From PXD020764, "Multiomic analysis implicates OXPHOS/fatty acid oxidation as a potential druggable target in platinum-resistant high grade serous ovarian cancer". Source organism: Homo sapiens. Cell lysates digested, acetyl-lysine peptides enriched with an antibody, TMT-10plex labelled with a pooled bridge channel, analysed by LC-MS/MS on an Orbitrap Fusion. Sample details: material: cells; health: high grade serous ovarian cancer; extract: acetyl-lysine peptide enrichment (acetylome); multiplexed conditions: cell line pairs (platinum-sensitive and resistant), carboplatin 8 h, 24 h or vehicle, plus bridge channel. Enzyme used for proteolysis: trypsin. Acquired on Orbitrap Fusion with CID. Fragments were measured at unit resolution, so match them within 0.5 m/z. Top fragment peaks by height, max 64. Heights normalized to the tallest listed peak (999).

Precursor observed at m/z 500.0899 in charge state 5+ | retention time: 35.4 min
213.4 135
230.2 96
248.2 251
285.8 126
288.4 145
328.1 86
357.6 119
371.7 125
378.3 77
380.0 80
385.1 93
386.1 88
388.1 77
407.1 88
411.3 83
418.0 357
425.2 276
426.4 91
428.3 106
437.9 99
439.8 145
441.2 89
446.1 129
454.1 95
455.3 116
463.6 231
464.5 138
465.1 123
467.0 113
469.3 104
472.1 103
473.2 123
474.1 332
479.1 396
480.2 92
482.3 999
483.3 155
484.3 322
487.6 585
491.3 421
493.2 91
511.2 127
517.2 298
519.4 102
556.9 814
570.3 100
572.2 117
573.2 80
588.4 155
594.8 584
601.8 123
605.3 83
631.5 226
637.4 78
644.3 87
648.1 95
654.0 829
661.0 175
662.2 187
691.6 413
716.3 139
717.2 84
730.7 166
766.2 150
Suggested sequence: [+229.1629]-TGEAQIHAHLVRPYVGIHLR
Chance of being right: 98%
PTMs: a TMT 6/10/11-plex tag on the N-terminus; Molecular formula: C110[13C]4H183N34[15N]O28; Theoretical neutral mass: 2495.4076 Da; Mass error: +2.2 ppm; Explained intensity: 36%; Protein's organism: Homo sapiens; Residues whose order the peaks leave open: T1-G2, V11-G16, H18-R20
Ions assigned: b2+ at 388.1 | y3+ at 425.2 | y3+ iso1 at 426.4 | y12+++ at 487.6 | b3+ at 517.2 | b8++ at 519.4 | y14+++ at 556.9 | b4+ at 588.4 | y10++ at 605.3 | y16+++ at 637.4 | b10++ at 644.3 | b16+++ at 654.0 | y11++ at 662.2 | b17+++ at 691.6 | b5+ at 716.3 | b5+ iso1 at 717.2 | y12++ at 730.7 | y13++ at 766.2